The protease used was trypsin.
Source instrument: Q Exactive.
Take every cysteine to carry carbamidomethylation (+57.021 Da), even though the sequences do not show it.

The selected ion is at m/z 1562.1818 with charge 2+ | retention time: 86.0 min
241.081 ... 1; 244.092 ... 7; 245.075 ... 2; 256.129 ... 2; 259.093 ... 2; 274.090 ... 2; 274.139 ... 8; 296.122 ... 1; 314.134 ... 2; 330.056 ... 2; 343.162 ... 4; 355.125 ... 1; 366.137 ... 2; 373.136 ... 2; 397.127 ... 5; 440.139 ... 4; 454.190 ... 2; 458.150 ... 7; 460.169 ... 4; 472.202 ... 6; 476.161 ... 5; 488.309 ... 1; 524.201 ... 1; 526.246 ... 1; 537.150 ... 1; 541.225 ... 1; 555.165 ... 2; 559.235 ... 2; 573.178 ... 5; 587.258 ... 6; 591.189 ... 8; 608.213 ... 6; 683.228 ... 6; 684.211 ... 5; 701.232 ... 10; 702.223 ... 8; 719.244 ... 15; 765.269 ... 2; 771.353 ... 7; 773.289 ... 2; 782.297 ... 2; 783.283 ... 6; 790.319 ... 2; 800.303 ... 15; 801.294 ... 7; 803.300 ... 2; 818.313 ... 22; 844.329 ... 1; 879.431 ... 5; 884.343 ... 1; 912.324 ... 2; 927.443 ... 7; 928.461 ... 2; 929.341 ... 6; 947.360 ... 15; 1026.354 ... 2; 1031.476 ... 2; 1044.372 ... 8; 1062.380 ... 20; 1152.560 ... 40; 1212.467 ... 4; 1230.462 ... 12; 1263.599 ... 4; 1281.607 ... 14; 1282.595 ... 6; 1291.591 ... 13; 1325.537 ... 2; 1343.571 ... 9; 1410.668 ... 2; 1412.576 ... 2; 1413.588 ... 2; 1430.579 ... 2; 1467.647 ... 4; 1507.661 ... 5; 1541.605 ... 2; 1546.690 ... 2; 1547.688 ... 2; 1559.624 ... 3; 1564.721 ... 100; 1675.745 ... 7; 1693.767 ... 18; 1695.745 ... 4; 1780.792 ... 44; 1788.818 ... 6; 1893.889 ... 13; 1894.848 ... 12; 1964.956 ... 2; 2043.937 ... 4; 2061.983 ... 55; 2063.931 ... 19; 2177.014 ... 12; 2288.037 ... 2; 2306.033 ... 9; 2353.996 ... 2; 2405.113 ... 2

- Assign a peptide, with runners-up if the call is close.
  1) DGSSEDQVEDPALSEPGEEPQRPSPSEPGT (high)

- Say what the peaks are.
  241.081: EE-H2O internal
244.092: DQ internal
245.075: ED internal
256.129: y3-H2O
259.093: EE internal
274.139: y3
296.122: SEP-H2O internal
314.134: SEP internal
343.162: DQV internal
355.125: EDQ-H2O internal
373.136: EDQ internal
458.150: b5-H2O
460.169: SEDQ internal
472.202: y5-H2O
476.161: b5
573.178: b6-H2O
587.258: y6
591.189: b6
701.232: b7-H2O
702.223: b7-NH3
719.244: b7
771.353: y8
790.319: a8
800.303: b8-H2O
801.294: b8-NH3
818.313: b8
927.443: y9
929.341: b9-H2O
947.360: b9
1031.476: y20++
1044.372: b10-H2O
1062.380: b10
1152.560: y11
1212.467: b12-H2O
1230.462: b12
1263.599: y12-H2O
1281.607: y12
1325.537: b13-H2O
1343.571: b13
1410.668: y13
1412.576: b14-H2O
1413.588: b14-NH3
1430.579: b14
1467.647: y14
1541.605: b15-H2O
1546.690: y15-H2O
1547.688: y15-NH3
1559.624: b15
1564.721: y15
1675.745: y16-H2O
1693.767: y16
1780.792: y17
1893.889: y18
1964.956: y19
2043.937: y20-H2O
2061.983: y20
2177.014: y21
2288.037: y22-H2O
2306.033: y22
2405.113: y23

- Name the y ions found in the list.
  y3, y6, y8, y9, y11, y12, y13, y14, y15, y16, y17, y18, y19, y20, y21, y22 and y23.